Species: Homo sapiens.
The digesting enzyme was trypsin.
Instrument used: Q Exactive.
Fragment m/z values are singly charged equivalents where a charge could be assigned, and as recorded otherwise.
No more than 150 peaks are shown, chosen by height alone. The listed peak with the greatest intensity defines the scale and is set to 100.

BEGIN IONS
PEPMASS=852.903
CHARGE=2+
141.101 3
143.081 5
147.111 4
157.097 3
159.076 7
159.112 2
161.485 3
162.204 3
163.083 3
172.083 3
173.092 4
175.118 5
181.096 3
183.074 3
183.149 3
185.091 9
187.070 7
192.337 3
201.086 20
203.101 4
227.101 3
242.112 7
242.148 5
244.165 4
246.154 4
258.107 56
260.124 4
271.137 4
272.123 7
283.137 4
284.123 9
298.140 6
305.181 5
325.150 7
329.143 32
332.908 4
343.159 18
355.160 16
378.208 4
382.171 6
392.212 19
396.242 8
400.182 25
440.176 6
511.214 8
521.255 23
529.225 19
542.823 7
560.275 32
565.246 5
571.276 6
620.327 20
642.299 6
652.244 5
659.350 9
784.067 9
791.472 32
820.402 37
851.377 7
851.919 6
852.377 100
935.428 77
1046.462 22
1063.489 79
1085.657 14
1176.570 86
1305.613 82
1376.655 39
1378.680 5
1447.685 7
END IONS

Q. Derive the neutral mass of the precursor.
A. The neutral mass is 1703.791 Da, from (m/z − 1.00728) × 2.

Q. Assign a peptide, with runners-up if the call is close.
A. AGEAAELQDAEVESSAK 99%

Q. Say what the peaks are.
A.
ion	m/z
y11	1176.570
y12	1305.613
y10	1063.489
y9	935.428
b3	258.107
y13	1376.655
y8	820.402
b4	329.143
b5	400.182
y5	521.255
y10-NH3	1046.462
y6	620.327
int EA	201.086
y4	392.212
b6	529.225
b6-H2O	511.214
y14	1447.685
int SA	159.076
int EAA	272.123
int GE	187.070
b5-H2O	382.171
b7	642.299
int LQ	242.148
int AA	143.081
y3	305.181
int EA-CO	173.092
y1	147.111
int EA-H2O	183.074